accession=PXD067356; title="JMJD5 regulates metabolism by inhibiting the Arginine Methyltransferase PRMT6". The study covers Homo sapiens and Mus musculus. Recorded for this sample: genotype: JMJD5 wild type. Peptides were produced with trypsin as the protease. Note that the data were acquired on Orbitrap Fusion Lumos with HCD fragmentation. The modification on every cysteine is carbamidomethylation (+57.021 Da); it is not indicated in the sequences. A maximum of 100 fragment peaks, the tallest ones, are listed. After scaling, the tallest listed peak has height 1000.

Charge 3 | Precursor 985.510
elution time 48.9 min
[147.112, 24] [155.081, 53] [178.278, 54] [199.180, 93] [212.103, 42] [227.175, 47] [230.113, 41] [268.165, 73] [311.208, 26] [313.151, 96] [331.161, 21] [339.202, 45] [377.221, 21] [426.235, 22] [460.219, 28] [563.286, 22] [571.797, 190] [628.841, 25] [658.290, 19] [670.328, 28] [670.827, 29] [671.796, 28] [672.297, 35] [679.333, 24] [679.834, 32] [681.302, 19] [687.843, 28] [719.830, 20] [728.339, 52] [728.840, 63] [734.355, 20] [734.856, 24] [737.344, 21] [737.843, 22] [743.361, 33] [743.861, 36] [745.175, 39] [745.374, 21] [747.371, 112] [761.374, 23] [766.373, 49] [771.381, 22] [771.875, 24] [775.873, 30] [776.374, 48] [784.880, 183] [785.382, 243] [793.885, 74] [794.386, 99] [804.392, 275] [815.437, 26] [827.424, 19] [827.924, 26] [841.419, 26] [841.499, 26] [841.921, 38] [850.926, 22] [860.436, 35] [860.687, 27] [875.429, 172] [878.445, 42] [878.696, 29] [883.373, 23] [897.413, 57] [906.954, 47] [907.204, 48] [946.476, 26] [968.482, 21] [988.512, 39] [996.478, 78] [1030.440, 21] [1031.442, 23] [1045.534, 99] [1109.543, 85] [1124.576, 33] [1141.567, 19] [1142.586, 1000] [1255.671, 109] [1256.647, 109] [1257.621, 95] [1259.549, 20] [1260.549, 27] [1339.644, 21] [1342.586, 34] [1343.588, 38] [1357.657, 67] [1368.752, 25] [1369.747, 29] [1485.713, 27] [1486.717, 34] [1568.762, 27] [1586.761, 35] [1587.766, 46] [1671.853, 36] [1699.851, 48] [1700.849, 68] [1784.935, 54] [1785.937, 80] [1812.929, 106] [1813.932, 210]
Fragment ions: y(1) = 147.112 | y(3) = 377.221 | y(5) = 563.286 | y(7) = 747.371 | y(8) = 804.392 | y(9) = 875.429 | y(10) = 988.512 | y(11) = 1045.534 | y(12) = 1142.586 | y(12)^2 = 571.797 | y(13) = 1255.671 | y(14) = 1368.752 | b(2) = 227.175 | b(8) = 815.437 | b(9) = 946.476 | b(10) = 1109.543 | b(12) = 1357.657 | b(12)^2 = 679.333 | b(13) = 1485.713 | b(13)^2 = 743.361 | b(14) = 1586.761 | b(14)^2 = 793.885 | b(15) = 1699.851 | b(16) = 1812.929 | y(12)-18 = 1124.576 | b(12)-18 = 1339.644 | b(12)-18^2 = 670.328 | b(13)-18^2 = 734.355 | b(14)-18 = 1568.762 | b(14)-18^2 = 784.880 | b(15)-18^2 = 841.419 | b(15)-17^2 = 841.921 | a(2) = 199.180 | a(15) = 1671.853 | a(16) = 1784.935 | internal PG = 155.081 | internal TQ-18 = 212.103 | internal TQ = 230.113 | internal LPG = 268.165 | internal AGPS = 313.151 | internal TQT = 331.161 | internal PGLA = 339.202 | b(12)-18^2 iso1 = 670.827 | b(12)^2 iso1 = 679.834 | b(13)-18^2 iso1 = 734.856 | b(13)^2 iso1 = 743.861 | b(14)-18^2 iso1 = 785.382 | b(14)^2 iso1 = 794.386 | y(14) iso1 = 1369.747 | b(13) iso1 = 1486.717 | b(14) iso1 = 1587.766 | b(15) iso1 = 1700.849 | a(16) iso1 = 1785.937 | b(16) iso1 = 1813.932
ID: LLGSNSSRMYFTQTLLPGLAGPSGEMVK
Posterior probability: 99%
PTMs: none; Monoisotopic mass: 2953.5041 Da; Intensity explained: 74%; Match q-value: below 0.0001; Species: Homo sapiens; Precursor neutral mass: 2953.508 Da; Order not shown by the fragments: G3-R8, F11-T12, P22-S23, G24-E25, M26-V27